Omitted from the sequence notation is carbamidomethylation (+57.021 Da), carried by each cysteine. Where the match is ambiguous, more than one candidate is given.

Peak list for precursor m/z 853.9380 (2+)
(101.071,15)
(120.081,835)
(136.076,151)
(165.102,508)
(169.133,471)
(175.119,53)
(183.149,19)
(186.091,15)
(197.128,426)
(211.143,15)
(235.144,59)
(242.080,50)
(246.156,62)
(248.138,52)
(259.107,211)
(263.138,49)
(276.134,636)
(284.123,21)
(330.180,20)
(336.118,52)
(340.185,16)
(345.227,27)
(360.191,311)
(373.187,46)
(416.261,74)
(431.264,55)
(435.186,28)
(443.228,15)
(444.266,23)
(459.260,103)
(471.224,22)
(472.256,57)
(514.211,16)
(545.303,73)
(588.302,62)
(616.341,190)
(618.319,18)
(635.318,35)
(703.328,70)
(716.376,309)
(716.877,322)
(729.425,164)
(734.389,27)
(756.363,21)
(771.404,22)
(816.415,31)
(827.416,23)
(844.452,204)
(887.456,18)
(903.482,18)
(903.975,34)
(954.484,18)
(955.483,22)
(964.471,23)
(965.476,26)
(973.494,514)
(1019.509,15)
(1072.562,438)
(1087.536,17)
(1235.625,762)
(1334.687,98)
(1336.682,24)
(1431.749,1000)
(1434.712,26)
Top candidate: FQPVYVEDIAEAVAR
Probability correct: 99%
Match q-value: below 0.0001
Precursor neutral mass: 1705.861 Da
Residues whose order the peaks leave open: F1-Q2
What each peak is:
m/z 101.071: imm. Q
m/z 120.081: imm. F
m/z 136.076: imm. Y
m/z 169.133: int PV-CO
m/z 175.119: y_1
m/z 197.128: int PV
m/z 235.144: int VY-CO
m/z 246.156: y_2
m/z 248.138: a_2
m/z 259.107: b_2-NH3
m/z 263.138: int VY
m/z 276.134: b_2
m/z 345.227: y_3
m/z 360.191: int PVY
m/z 373.187: b_3
m/z 416.261: y_4
m/z 459.260: int PVYV
m/z 472.256: b_4
m/z 545.303: y_5
m/z 588.302: int PVYVE
m/z 616.341: y_6
m/z 618.319: y_11++
m/z 635.318: b_5
m/z 703.328: int PVYVED
m/z 716.376: y_13++
m/z 716.877: y_13++ isotope
m/z 729.425: y_7
m/z 734.389: b_6
m/z 771.404: y_14-H2O++
m/z 844.452: y_8
m/z 955.483: y_9-H2O
m/z 973.494: y_9
m/z 1072.562: y_10
m/z 1235.625: y_11
m/z 1334.687: y_12
m/z 1431.749: y_13
Likely also present: DGYVVDVPADTELETPLEIQFIHAGGQTHTR, 4+, precursor 852.92. Ions: b_3 336.118, b_4 435.186, y_8 827.416, y_9 964.471

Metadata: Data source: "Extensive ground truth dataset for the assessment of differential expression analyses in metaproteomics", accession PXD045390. The enzyme used for digestion was trypsin. Acquisition: HCD on Orbitrap Exploris 480.